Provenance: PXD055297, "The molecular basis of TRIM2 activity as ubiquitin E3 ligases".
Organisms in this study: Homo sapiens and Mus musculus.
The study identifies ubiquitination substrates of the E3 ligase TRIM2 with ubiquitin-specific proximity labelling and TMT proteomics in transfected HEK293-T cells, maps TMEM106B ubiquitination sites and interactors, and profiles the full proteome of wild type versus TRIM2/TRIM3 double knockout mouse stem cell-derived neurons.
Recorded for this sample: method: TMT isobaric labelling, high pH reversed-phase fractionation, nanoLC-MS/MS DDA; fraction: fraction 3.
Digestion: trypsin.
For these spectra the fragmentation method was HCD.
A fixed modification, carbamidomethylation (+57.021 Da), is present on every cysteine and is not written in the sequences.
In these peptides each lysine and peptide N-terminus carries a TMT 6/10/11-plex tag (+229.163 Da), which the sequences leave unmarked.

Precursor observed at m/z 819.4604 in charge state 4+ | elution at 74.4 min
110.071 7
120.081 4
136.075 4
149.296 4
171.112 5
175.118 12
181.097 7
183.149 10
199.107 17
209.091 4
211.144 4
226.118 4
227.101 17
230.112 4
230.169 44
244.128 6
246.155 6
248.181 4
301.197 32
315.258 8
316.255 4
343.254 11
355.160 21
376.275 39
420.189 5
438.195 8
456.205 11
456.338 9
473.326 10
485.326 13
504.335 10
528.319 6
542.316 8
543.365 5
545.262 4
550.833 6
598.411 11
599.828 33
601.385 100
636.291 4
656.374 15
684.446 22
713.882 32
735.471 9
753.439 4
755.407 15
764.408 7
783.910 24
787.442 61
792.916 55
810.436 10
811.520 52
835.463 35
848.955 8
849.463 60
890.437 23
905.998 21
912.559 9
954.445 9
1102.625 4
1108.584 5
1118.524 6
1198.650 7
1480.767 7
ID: AALLHGGPHDLDTGLLPTPEQTPLPQK
Match confidence: firm
Modifications: only the fixed ones | Chemical formula: C142[13C]8H242N36[15N]2O43 | Calculated mass: 3273.8127 Da | Bond coverage: 16 of 26 | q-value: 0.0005 | Protein: Semaphorin-6B (Sema6b, O54951) | Protein's organism: Mus musculus | Order taken from the database: A1-L3, G6-H9, P17-Q21, P23-L24
Fragment assignments:
ion	m/z
y3	601.385
b15++	849.463
b14++	792.916
y5	811.520
whole tag	230.169
y1	376.275
b10++	599.828
b12++	713.882
y3++	301.197
b14-H2O++	783.910
int(PEQ)	355.160
b16++	905.998
int(PT)	199.107
int(PE)	227.101
b11++	656.374
b13-H2O++	755.407
b3	485.326
b4	598.411
int(TPEQ)	456.205
int(LP-CO)	183.149
y2	504.335
b5	735.471
y6	912.559
b9++	542.316
Imm-H	110.071
b13++	764.408
int(PT-H2O)	181.097
b10	1198.650
int(GL)	171.112
int(QT)	230.112
int(LP)	211.144
int(PE-H2O)	209.091
int(PQ)	226.118